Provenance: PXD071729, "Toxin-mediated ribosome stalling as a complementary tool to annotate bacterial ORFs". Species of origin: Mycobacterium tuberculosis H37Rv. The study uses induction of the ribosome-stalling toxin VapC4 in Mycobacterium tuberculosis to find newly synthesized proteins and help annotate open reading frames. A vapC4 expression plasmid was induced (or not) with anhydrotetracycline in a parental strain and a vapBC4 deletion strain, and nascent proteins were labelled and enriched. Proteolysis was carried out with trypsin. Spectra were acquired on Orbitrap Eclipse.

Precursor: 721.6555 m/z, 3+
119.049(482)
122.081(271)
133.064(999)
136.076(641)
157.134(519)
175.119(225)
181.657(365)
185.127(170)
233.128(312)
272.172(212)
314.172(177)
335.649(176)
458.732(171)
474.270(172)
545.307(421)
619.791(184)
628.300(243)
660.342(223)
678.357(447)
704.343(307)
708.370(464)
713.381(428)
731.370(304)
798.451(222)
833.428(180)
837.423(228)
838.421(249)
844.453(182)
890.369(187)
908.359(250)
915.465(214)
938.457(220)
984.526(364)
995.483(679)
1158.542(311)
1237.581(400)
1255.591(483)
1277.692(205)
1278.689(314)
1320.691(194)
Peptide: AIDDGDTGYPYGTEYAEAVR
Probability correct: 99%
Next best: none
Elemental formula: C94H135N23O36
Error: +0.3 ppm
Explained intensity: 45%
From protein: Putative cystathionine beta-lyase (Rv2294, P9WQ83)
Protein positions: 53-72
Fragment matches:
- 175.119: y1+
- 474.270: y4+
- 545.307: y5+
- 708.370: y6+
- 837.423: y7+
- 938.457: y8+
- 995.483: y9+
- 1158.542: y10+
- 1255.591: y11+
- 628.300: y11++
- 185.127: b2+
- 908.359: b9+
- 1237.581: y11-H2O+
- 619.791: y11-NH3++
- 890.369: b9-H2O+
- 157.134: a2+
- 136.076: imm. Y